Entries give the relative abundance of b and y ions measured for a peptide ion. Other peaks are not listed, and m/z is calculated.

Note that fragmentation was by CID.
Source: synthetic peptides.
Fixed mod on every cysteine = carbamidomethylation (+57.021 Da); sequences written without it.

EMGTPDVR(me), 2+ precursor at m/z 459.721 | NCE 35
189.135 2 y1+
250.645 1 y4++
261.090 2 b2+
288.203 7 y2+
329.680 2 y6++
403.230 1 y3+
419.159 4 b4+
500.283 100 y4+
631.239 3 b6+
658.352 8 y6+

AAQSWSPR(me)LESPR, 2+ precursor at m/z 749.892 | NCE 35
271.140 2 b3+
272.172 10 y2+
358.172 7 b4+
359.204 56 y3+
386.227 5 y6++
434.754 14 y7++
449.730 2 b8++
478.270 5 y8++
488.246 22 y4+
506.272 2 b9++
544.251 4 b5+
570.793 2 b10++
571.309 13 y9++
601.330 26 y5+
614.309 15 b11++
631.283 12 b6+
662.836 12 b12++
678.855 8 y11++
714.373 13 y12++
728.336 24 b7+
868.500 3 y7+
898.453 8 b8+
955.532 6 y8+
1011.537 6 b9+
1140.580 100 b10+
1141.611 24 y9+
1227.612 17 b11+
1228.643 6 y10+
1324.664 5 b12+

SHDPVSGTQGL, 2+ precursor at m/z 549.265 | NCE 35
189.123 14 y2+
225.098 6 b2+
317.182 16 y3+
340.125 12 b3+
340.654 2 b7++
391.177 6 b8++
418.230 18 y4+
437.178 4 b4+
455.207 24 b9++
475.251 82 y5+
483.717 35 b10++
536.246 100 b5+
562.283 73 y6+
623.278 29 b6+
680.300 10 b7+
758.404 6 y8+
781.348 33 b8+
873.431 4 y9+
909.406 41 b9+
966.428 6 b10+

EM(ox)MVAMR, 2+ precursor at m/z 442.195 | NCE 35
175.119 9 y1+
277.085 3 b2+
304.156 2 y5++
306.159 19 y2+
377.197 100 y3+
408.126 1 b3+
476.265 14 y4+
507.194 2 b4+
607.305 18 y5+
754.341 1 y6+

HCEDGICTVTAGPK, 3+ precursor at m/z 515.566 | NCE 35
301.187 27 y3+
337.198 13 y7++
356.640 33 b6++
372.224 7 y4+
417.213 100 y8++
436.655 60 b7++
473.272 80 y5+
487.179 33 b8++
536.713 33 b9++
572.340 27 y6+
587.237 13 b10++
599.188 40 b5+
622.755 33 b11++
651.266 13 b12++
673.388 60 y7+
699.792 67 b13++
712.272 60 b6+
833.419 47 y8+

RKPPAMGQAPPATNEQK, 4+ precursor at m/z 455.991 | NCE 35
275.171 2 y2+
289.494 1 b8+++
310.156 3 y5++
313.173 5 b9+++
341.197 1 b6++
345.674 24 y6++
369.708 1 b7++
377.875 12 b11+++
394.201 4 y7++
401.554 6 b12+++
404.214 1 y3+
433.737 33 b8++
435.236 6 b13+++
442.727 26 y8++
469.255 100 b9++
478.246 1 y9++
516.265 2 b15+++
518.257 12 y4+
550.346 6 b5+
558.951 2 b16+++
601.827 7 b12++
619.305 10 y5+
690.342 7 y6+
787.394 16 y7+

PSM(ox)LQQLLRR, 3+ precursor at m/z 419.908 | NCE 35
175.119 3 y1+
185.092 7 b2+
332.127 2 b3+
343.227 2 y5++
463.798 15 y7++
537.316 43 y8++
542.303 3 b9++
573.270 3 b5+
580.832 100 y9++

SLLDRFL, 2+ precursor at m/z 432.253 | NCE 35
132.102 1 y1+
201.123 38 b2+
279.170 2 y2+
314.207 10 b3+
332.195 9 y5++
366.706 2 b6++
388.737 2 y6++
550.298 23 y4+
585.336 2 b5+
663.382 100 y5+
732.404 8 b6+

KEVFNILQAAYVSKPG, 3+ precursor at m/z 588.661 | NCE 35
173.092 4 y2+
301.187 9 y3+
388.219 4 y4+
460.745 1 y9++
486.779 3 b8++
487.287 6 y5+
504.282 1 b4+
517.287 2 y10++
522.298 5 b9++
557.816 13 b10++
573.830 5 y11++
630.851 2 y12++
639.348 7 b11++
650.351 8 y6+
688.882 4 b12++
721.388 3 y7+
731.409 3 b6+
732.398 47 b13++
753.919 1 y14++
792.425 1 y8+
796.446 100 b14++
844.493 5 b7+
844.972 1 b15++
1114.625 1 b10+

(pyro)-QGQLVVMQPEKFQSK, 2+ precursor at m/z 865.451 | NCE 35
297.119 70 b3+
362.203 3 y3+
410.203 66 b4+
432.235 1 y7++
496.264 2 y8++
509.272 100 y4+
561.784 2 y9++
608.340 53 b6+
611.318 9 y10++
637.367 25 y5+
660.853 16 y11++
684.853 1 b12++
717.395 20 y12++
739.381 8 b7+
748.882 3 b13++
766.409 6 y6+
781.424 1 y13++
792.398 7 b14++
809.935 2 y14++
991.521 14 y8+
1093.535 2 b10+
1122.561 78 y9+
1221.630 80 y10+
1320.698 11 y11+
1368.698 7 b12+
1496.757 10 b13+
1583.789 3 b14+

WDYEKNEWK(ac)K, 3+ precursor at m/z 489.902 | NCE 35
147.113 2 y1+
159.113 5 y2++
252.152 2 y3++
302.114 10 b2+
317.218 10 y2+
361.661 1 b5++
373.695 7 y5++
418.682 2 b6++
437.743 10 y6++
465.177 3 b3+
483.204 5 b7++
502.264 15 y7++
503.298 29 y3+
576.243 2 b8++
583.796 100 y8++
594.219 2 b4+
632.340 12 y4+
641.309 68 y9++
661.296 16 b9++
722.314 2 b5+
746.383 5 y5+

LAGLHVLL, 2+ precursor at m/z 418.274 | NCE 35
132.102 12 y1+
185.128 35 b2+
242.150 2 b3+
245.186 8 y2+
296.184 4 b6++
326.213 1 y6++
344.254 2 y3+
352.726 28 b7++
355.234 2 b4+
361.732 2 y7++
481.313 5 y4+
492.293 7 b5+
591.361 20 b6+
594.397 2 y5+
651.419 100 y6+
704.445 54 b7+
722.456 20 y7+

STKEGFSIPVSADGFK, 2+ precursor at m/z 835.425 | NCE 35
317.182 3 b3+
351.203 26 y3+
410.714 2 y8++
425.719 3 b8++
446.225 7 b4+
466.230 1 y4+
467.256 4 y9++
503.246 5 b5+
537.267 8 y5+
584.306 4 y11++
624.299 14 y6+
650.314 10 b6+
677.338 1 y13++
688.838 4 b14++
737.346 7 b7+
741.385 27 y14++
762.372 7 b15++
791.909 4 y15++
820.420 100 y8+
850.430 26 b8+
933.504 11 y9+
947.483 5 b9+
1020.536 25 y10+
1046.552 8 b10+
1133.584 3 b11+
1167.604 7 y11+
1204.621 5 b12+
1224.626 24 y12+
1319.648 20 b13+
1353.668 11 y13+
1481.763 1 y14+
1523.738 2 b15+

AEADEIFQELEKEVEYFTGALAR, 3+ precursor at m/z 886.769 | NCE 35
359.240 10 y3+
387.151 2 b4+
430.277 14 y4+
487.299 66 y5+
516.194 2 b5+
588.346 58 y6+
628.320 3 y11++
629.278 7 b6+
692.367 1 y12++
702.338 8 b12++
735.415 53 y7+
756.888 4 y13++
766.859 72 b13++
776.346 5 b7+
813.430 3 y14++
816.394 44 b14++
877.952 5 y15++
880.915 5 b15++
898.478 47 y8+
904.405 5 b8+
941.981 1 y16++
962.447 59 b16++
1015.515 8 y17++
1027.521 51 y9+
1033.447 5 b9+
1035.981 54 b17++
1072.057 4 y18++
1086.505 100 b18++
1115.015 18 b19++
1126.589 10 y10+
1136.578 5 y19++
1146.531 5 b10+
1150.534 40 b20++
1194.092 4 y20++
1207.076 51 b21++
1229.610 7 y21++
1242.594 22 b22++
1255.632 1 y11+
1275.574 9 b11+
1403.669 2 b12+
1532.712 5 b13+
1631.780 3 b14+
1760.823 2 b15+